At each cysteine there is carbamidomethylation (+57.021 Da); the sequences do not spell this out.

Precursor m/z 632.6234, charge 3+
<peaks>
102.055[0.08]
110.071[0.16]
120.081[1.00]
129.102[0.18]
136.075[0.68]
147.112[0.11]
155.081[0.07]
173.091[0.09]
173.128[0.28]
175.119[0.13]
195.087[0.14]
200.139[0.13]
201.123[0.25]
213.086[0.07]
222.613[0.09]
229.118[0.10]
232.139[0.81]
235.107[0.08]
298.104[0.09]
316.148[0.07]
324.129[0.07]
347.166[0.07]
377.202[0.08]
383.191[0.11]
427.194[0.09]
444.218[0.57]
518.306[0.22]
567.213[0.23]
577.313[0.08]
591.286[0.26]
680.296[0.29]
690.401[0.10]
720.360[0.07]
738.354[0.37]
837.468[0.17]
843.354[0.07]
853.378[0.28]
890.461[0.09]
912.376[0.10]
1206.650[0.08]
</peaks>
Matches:
1) GHEQDIYSLDFFPDGR (confident, 99%)
Molecular formula: C85H118N22O28; Precursor neutral mass: 1894.848 Da
Annotation: 102.055 -> immonium E, 110.071 -> immonium H, 120.081 -> immonium F, 136.075 -> immonium Y, 173.128 -> int. SL-CO, 175.119 -> y1, 195.087 -> b2, 201.123 -> int. SL, 213.086 -> int. PD, 222.613 -> y4++, 229.118 -> int. DI, 232.139 -> y2, 316.148 -> int. SLD, 324.129 -> b3, 347.166 -> y3, 427.194 -> y7++, 444.218 -> y4, 567.213 -> b5, 591.286 -> y5, 680.296 -> b6, 738.354 -> y6, 843.354 -> b7, 853.378 -> y7, 912.376 -> b8-H2O

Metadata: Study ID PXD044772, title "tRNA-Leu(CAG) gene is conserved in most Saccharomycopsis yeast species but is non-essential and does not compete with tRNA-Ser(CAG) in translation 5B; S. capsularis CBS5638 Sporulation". The biological source of the sample is Saccharomycopsis capsularis. Recorded for this sample: strain: CBS5638; material: cells; treatment: sporulation; time: 24 days; medium: YM agar. Digest: trypsin. Analysis was carried out on Q Exactive. Fragments with a clear isotope pattern were recalculated as singly charged ions.